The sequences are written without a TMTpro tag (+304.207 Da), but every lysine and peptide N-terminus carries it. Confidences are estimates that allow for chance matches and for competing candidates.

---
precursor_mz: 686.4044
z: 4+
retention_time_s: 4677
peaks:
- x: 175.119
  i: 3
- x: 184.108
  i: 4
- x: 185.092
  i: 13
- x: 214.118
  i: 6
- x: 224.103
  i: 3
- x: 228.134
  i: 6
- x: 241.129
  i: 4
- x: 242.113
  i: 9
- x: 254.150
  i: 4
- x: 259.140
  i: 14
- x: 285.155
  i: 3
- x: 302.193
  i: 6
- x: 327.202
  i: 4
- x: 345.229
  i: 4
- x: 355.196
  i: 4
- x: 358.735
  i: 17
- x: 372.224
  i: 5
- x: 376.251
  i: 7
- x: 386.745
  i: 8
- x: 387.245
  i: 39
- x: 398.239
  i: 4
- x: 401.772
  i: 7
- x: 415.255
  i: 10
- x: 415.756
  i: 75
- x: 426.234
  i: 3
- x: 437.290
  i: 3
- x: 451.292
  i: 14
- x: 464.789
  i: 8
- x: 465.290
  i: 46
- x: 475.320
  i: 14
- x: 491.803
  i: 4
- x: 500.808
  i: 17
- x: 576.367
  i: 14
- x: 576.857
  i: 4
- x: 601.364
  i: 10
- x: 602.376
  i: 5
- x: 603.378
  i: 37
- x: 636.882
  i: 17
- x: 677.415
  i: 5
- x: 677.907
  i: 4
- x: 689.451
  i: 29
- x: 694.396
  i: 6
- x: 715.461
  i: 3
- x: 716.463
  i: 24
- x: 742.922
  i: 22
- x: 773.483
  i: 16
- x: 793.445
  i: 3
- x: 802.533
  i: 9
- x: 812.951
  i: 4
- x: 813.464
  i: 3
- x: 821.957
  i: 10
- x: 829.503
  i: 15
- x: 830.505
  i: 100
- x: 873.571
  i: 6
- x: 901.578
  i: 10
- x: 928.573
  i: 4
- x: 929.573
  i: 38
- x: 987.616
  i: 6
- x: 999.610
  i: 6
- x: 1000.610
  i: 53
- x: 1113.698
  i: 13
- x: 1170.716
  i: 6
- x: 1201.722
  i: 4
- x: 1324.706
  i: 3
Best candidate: TGILLANLGTPDAPTPEAVKR [99%]
Precursor mass error: -1.9 ppm
Bonds covered: 12 of 20
Peak annotations: {"y1": 175.119, "y8": 1201.722, "y8 2+": 601.364, "y9 2+": 636.882, "y10 2+": 694.396, "y11 2+": 742.922, "y12 2+": 793.445, "y13 2+": 821.957, "b3": 576.367, "b4": 689.451, "b5": 802.533, "b6": 873.571, "b7": 987.616, "y13-H2O 2+": 812.951}

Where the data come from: The protease here was trypsin. The mass spectrometer used for acquisition was Orbitrap Fusion Lumos.